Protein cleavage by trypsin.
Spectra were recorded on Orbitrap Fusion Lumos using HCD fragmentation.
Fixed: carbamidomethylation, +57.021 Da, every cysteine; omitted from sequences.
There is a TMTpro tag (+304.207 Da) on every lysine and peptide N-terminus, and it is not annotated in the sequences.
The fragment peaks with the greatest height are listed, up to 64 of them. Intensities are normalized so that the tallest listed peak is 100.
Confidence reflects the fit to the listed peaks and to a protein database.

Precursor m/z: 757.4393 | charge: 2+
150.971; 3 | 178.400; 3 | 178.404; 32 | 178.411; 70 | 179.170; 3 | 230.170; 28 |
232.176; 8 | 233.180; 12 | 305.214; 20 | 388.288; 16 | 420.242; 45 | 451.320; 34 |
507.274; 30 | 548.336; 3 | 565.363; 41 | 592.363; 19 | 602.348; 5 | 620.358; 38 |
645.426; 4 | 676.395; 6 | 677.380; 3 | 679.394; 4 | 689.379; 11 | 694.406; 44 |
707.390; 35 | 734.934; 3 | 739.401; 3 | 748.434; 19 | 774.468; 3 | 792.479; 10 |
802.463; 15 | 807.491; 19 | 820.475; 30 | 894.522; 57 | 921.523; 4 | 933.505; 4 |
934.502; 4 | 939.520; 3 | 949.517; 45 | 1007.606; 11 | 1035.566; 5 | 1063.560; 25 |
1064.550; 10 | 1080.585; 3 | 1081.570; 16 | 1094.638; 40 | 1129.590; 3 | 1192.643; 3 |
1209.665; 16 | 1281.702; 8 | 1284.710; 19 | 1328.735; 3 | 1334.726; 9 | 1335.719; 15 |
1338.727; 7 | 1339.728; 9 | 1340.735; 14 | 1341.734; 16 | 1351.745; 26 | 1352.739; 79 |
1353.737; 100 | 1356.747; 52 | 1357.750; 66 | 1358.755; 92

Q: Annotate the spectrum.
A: y1 451.320; y2 565.363; y3 694.406; y4 807.491; y5 894.522; y6 1007.606; y7 1094.638; b1 420.242; b2 507.274; b3 620.358; b4 707.390; b5 820.475; b6 949.517; b7 1063.560; y2-NH3 548.336; y3-H2O 676.395; y3-NH3 677.380; b3-H2O 602.348; b4-H2O 689.379; b5-H2O 802.463; a3 592.363; a4 679.394; a5 792.479; a6 921.523; a7 1035.566; p-H2O^2+ 748.434; cleaved tag 305.214

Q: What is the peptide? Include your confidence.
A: DSISIENK
ID confidence: very high

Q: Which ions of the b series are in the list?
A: b1, b2, b3, b4, b5, b6 and b7.

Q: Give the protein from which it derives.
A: Peptidyl-prolyl cis-trans isomerase FKBP9 (FKBP9, O95302), residues 258 to 265.

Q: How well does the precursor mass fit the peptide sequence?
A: The calculated m/z is 757.4395, so the error is -0.3 ppm.

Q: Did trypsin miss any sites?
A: None.